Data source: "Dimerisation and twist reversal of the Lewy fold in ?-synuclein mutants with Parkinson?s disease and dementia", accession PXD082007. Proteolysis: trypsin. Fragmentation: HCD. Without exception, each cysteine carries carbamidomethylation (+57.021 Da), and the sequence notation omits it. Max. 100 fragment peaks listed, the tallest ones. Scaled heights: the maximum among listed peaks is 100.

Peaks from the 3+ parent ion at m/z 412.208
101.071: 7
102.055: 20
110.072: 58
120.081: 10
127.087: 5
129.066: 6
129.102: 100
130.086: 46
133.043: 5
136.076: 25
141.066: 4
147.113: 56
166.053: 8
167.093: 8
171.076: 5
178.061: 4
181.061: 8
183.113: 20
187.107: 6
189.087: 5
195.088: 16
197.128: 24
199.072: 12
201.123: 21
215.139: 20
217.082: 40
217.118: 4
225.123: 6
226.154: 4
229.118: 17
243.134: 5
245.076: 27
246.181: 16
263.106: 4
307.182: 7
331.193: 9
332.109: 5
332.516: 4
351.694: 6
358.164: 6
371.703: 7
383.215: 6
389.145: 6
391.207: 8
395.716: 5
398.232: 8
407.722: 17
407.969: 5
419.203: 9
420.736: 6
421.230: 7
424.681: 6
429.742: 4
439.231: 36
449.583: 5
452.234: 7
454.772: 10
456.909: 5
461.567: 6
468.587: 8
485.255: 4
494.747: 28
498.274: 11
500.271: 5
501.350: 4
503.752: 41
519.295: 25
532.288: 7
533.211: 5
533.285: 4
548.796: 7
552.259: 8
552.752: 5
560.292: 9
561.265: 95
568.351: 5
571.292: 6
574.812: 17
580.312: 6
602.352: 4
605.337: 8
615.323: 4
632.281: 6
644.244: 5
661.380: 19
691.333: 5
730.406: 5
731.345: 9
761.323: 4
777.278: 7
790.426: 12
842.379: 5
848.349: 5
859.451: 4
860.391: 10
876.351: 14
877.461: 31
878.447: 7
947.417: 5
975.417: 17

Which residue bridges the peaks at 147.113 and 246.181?
The peaks are 99.068 apart, matching valine (V) with residue mass 99.068.

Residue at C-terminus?
That is lysine (K).

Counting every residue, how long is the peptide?
It contains 10 residues.

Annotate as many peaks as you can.
y1 +K (147.113), y2 +V (246.181), y4 +RV (501.350), y5 +C (661.380), y5^2 (331.193), y6 +E (790.426), y6^2 (395.716), y7 +S (877.461), y7^2 (439.231), y8^2 +E (503.752), y9^2 +D (561.265), b2 +LD (229.118), b3 +E (358.164), y1-18 (129.102), y1-17 (130.086), y7-18 (859.451), y8-18^2 (494.747), y9-18^2 (552.259), y9-17^2 (552.752), a2 (201.123), internal-DES (332.109), internal-SECR (533.211), imm E (102.055), imm C(cam) (133.043)

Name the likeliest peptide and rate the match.
LDESECRVVK (prob. 0.99)

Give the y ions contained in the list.
y1, y2, y4, y5, y6, y7, y8 and y9.

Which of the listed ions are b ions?
b2 and b3.

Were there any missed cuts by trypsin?
1, on the C-terminal side of R7.